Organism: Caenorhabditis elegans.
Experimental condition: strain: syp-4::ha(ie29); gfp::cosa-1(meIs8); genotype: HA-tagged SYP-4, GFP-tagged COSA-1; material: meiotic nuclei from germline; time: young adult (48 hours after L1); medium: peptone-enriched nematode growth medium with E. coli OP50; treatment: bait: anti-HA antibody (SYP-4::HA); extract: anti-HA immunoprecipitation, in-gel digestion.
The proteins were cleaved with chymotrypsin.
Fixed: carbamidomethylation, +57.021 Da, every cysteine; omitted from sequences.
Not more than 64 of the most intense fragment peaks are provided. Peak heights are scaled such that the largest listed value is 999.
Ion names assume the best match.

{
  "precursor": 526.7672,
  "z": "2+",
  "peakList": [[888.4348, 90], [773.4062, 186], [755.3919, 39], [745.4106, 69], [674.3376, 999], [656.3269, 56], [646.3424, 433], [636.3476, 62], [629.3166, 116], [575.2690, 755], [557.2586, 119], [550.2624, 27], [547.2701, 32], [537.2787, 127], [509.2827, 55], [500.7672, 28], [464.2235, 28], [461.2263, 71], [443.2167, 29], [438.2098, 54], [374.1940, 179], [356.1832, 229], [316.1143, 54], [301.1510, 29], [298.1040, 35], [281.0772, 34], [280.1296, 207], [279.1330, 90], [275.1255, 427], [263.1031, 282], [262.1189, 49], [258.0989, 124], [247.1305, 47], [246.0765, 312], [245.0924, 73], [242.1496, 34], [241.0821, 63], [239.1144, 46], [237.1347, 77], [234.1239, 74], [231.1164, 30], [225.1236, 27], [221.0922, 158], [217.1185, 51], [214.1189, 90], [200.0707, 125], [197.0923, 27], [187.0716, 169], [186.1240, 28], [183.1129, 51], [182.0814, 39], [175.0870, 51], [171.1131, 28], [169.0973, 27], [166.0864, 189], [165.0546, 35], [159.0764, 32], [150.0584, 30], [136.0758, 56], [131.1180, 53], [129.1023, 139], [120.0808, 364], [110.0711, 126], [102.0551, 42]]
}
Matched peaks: 674.3376 -> b6, 575.2690 -> b5, 646.3424 -> a6, 275.1255 -> b2, 120.0808 -> immonium F, 263.1031 -> y2-NH3, 356.1832 -> b3-H2O, 280.1296 -> y2, 166.0864 -> y1, 773.4062 -> b7, 374.1940 -> b3, 110.0711 -> immonium H, 557.2586 -> b5-H2O, 214.1189 -> NV internal, 279.1330 -> b5-H2O^2, 237.1347 -> HV internal, 461.2263 -> b4, 745.4106 -> a7, 656.3269 -> b6-H2O, 438.2098 -> HVSN internal, 262.1189 -> y2-H2O, 247.1305 -> a2, 755.3919 -> b7-H2O, 547.2701 -> a5, 231.1164 -> b4^2, 443.2167 -> b4-H2O, 301.1510 -> VSN internal, 186.1240 -> NV-CO internal
Peptide matches: {"HHVSNVVNF": 0.99}
Elemental formula: C47H69N15O13
Precursor mass error: -0.1 ppm
Share of listed intensity explained: 68%
Cleavages seen: 7 of 8
Protein match: RNA helicase (C24H12.4, O17157)
Residues: 442-450
Organism: Caenorhabditis elegans
Precursor neutral mass: 1051.520 Da